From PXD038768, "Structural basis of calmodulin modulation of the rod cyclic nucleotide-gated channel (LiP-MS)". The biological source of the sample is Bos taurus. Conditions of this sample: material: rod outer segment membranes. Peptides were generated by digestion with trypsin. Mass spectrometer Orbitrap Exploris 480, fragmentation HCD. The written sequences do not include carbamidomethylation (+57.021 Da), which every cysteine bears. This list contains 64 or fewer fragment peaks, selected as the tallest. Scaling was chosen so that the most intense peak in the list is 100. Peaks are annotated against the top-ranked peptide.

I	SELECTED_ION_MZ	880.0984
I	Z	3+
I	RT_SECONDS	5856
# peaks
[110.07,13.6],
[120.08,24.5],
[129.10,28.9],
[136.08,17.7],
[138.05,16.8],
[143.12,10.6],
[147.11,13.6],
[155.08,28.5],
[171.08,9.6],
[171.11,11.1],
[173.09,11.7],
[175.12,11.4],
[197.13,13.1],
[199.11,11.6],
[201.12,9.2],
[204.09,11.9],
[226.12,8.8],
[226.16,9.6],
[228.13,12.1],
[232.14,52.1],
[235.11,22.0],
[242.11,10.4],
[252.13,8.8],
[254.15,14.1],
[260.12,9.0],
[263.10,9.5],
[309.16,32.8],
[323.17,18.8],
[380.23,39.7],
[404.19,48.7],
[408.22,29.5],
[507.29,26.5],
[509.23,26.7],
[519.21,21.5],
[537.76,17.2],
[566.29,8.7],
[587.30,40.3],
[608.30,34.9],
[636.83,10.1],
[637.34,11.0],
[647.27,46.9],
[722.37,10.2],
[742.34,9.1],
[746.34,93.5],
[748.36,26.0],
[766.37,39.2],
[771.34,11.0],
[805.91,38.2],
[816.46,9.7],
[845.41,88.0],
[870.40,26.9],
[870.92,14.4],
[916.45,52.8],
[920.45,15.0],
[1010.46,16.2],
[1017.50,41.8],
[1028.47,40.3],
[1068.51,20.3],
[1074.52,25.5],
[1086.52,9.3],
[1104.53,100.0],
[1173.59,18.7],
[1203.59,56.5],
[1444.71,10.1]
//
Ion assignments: 1104.53 (y11), 746.34 (y7), 845.41 (y8), 1203.59 (y12), 916.45 (y9), 232.14 (y2), 404.19 (y4), 647.27 (y6), 1017.50 (y10), 1028.47 (b11), 805.91 (y17++), 309.16 (int(PGPG)), 408.22 (int(PGPGV)), 155.08 (int(PG)), 870.40 (b9), 509.23 (int(PGPAGE)), 507.29 (int(PGPGVV)), 120.08 (F immonium), 235.11 (a2), 519.21 (y5), 323.17 (int(PGPA)), 1010.46 (b11-H2O), 254.15 (int(PGV)), 228.13 (int(VQ)), 173.09 (int(TA)), 175.12 (y1), 171.11 (int(AV)), 143.12 (int(AV-CO)), 242.11 (int(STA-H2O)), 263.10 (b2), 1086.52 (y11-H2O), 260.12 (int(STA)), 252.13 (int(PGP)), 226.12 (int(GPA))
Assignment: DFPGPAGEVSAPGPGVVSTAVVQDGDGR (0.99)
Mods: none
Calculated mass: 2637.2671 Da
Precursor mass error: +2.4 ppm
Matched intensity: 67%
Cleavages seen: 14 of 27
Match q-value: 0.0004
From protein: Protein 4.1 (EPB41L2, A0A3Q1LWK1)
Protein positions: 554-581
Organism: Bos taurus
Stretches of unproven order: D1-F2, P3-V9, S10-A11, P12-V16, G25-D26